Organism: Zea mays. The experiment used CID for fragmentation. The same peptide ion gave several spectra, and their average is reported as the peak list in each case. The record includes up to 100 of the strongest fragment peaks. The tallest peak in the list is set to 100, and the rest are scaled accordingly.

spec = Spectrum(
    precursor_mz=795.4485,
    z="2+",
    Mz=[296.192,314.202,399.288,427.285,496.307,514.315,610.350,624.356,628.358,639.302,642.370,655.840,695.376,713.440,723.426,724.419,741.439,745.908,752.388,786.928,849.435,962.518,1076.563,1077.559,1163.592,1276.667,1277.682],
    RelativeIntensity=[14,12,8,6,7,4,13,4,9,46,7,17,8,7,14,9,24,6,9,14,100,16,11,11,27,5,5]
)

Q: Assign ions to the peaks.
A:
* 639.30 = y5
* 752.39 = y6
* 849.44 = y7
* 962.52 = y8
* 1076.56 = y9
* 1163.59 = y10
* 1276.67 = y11
* 695.38 = y12(2+)
* 745.91 = y13(2+)
* 314.20 = b3
* 427.29 = b4
* 514.32 = b5
* 628.36 = b6
* 741.44 = b7
* 296.19 = b3-H2O
* 496.31 = b5-H2O
* 610.35 = b6-H2O
* 723.43 = b7-H2O
* 724.42 = b7-NH3
* 399.29 = a4
* 713.44 = a7
* 786.93 = prec-NH3(2+)
* 1077.56 = y9 isotope
* 1277.68 = y11 isotope

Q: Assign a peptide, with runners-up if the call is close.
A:
1. VTLLSNLPLPEEHK: near certain